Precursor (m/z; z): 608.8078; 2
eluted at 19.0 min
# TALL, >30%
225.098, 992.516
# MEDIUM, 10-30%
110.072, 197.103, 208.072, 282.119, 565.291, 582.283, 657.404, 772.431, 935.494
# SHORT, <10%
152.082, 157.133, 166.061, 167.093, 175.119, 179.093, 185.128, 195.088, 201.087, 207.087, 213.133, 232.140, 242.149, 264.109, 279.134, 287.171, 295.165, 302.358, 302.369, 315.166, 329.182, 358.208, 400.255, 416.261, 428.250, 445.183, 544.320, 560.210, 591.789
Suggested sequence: SHGYDLQAIGR, confident
Mods: none
Formula: C52H81N17O17
Calculated monoisotopic mass: 1215.5996 Da
Share of listed intensity explained: 75%
Bonds covered: 9 of 10
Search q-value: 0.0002
Precursor neutral mass: 1215.601 Da
Stretches of unproven order: A8-I9
Explained peaks: 110.072 imm(H), 157.133 internal-AI-CO, 167.093 internal-HG-CO, 175.119 y1, 185.128 internal-AI, 195.088 internal-HG, 197.103 a2, 207.087 b2-H2O, 225.098 b2, 232.140 y2, 242.149 internal-LQ, 264.109 b3-H2O, 282.119 b3, 416.261 y4, 445.183 b4, 544.320 y5, 560.210 b5, 565.291 y10++, 657.404 y6, 772.431 y7, 935.494 y8, 992.516 y9

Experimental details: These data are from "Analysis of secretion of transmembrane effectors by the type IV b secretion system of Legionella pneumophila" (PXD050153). The sample was obtained from Legionella pneumophila. Sucrose gradient membrane fractionation into 12 fractions, optional 8 M urea extraction, SDS-PAGE, in-gel trypsin/chymotrypsin digestion; Easy-nLC 1200 reversed phase 57 or 87 min gradient, Q Exactive HF data-dependent HCD. Proteolysis was carried out with trypsin. Fragmentation: HCD.